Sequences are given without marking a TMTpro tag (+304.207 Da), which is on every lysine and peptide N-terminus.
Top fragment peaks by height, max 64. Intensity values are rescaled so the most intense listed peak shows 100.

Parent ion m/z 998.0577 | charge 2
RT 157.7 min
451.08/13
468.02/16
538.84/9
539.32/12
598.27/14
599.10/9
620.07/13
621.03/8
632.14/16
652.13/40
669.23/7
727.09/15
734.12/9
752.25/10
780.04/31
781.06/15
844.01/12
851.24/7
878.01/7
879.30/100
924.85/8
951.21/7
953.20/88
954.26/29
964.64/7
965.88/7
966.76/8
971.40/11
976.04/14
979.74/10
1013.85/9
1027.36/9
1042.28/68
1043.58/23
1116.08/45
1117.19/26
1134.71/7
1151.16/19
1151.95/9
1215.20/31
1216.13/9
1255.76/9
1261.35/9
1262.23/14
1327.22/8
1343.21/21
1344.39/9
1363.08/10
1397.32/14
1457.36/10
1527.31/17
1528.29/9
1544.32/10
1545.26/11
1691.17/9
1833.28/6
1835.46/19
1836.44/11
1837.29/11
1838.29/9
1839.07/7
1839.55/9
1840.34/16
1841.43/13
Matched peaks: [(451.08, "y1 +K"), (598.27, "y2 +F"), (727.09, "y3 +E"), (953.20, "y5 +PE"), (1215.20, "y7 +VY"), (468.02, "b1 +Y"), (538.84, "b2 +A"), (652.13, "b3 +L"), (780.04, "b4 +Q"), (879.30, "b5 +V"), (1042.28, "b6 +Y"), (1397.32, "b9 +PEE"), (1544.32, "b10 +F"), (752.25, "a4"), (851.24, "a5"), (781.06, "b4 13C"), (954.26, "y5 13C"), (1216.13, "y7 13C"), (1545.26, "b10 13C")]
Peptide call: YALQVYPEEFK
Match probability: 0.99
Other candidates: none close
Mods: only the fixed ones
Calculated mass: 1994.1010 Da
Precursor mass error: -0.1 ppm
Intensity explained: 50%
Residues the ladder does not order: P7-E8

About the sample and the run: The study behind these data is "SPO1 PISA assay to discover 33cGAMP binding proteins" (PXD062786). Source species: Bacillus phage SPO1. Experimental condition: material: phage-infected cell lysate; extract: soluble protein after heat treatment (PISA); multiplexed conditions: buffer control, 3′3′-cGAMP 200 µM, 3′3′-cGG 200 µM; heat gradient 48–58 °C. Digestion enzyme: trypsin. The mass spectrometer used was Orbitrap Eclipse, with CID as the fragmentation method. Fragments were measured at unit resolution, so match them within 0.5 m/z.